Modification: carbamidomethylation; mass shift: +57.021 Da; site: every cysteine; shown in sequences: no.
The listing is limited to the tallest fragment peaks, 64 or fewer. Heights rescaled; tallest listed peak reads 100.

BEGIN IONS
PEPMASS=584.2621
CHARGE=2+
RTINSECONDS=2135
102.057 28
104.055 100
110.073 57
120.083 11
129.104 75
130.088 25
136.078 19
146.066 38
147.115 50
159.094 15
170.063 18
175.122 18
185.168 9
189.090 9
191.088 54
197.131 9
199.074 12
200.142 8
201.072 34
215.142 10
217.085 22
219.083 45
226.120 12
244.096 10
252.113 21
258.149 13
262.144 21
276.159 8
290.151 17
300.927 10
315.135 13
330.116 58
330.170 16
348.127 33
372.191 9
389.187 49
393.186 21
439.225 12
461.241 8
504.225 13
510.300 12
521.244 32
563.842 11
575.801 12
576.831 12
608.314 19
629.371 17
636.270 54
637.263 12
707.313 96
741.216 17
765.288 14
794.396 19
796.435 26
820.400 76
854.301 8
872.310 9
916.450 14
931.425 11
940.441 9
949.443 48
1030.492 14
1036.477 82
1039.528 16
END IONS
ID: MSELADQMDK
Match confidence: near certain
Mods: none | Calculated mass: 1166.4948 Da | Precursor mass error: +12.7 ppm | Intensity explained: 62% | Backbone bonds with an ion: 9 of 9 | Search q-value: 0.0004 | From protein: Phosphoglucosamine mutase (glmM, A0A1D2JTH2)
Peak labels:
mz,ion
147.115,y1
262.144,y2
393.186,y3
521.244,y4
636.270,y5
707.313,y6
820.400,y7
949.443,y8
1036.477,y9
219.083,b2
348.127,b3
129.104,y1-H2O
130.088,y1-NH3
931.425,y8-H2O
201.072,b2-H2O
330.116,b3-H2O
191.088,a2
189.090,int. SE-CO
199.074,int. SE-H2O
217.085,int. SE
244.096,int. DQ
315.135,int. ADQ
330.170,int. SEL
102.057,imm(E)
104.055,imm(M)

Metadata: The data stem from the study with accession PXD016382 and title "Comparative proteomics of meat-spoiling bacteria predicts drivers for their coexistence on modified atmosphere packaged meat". Sample conditions: material: bacterial cells; medium: meat simulation medium; time: exponential growth phase. Protease for the digest: trypsin. Spectra were acquired by HCD fragmentation; the instrument was Q Exactive HF-X.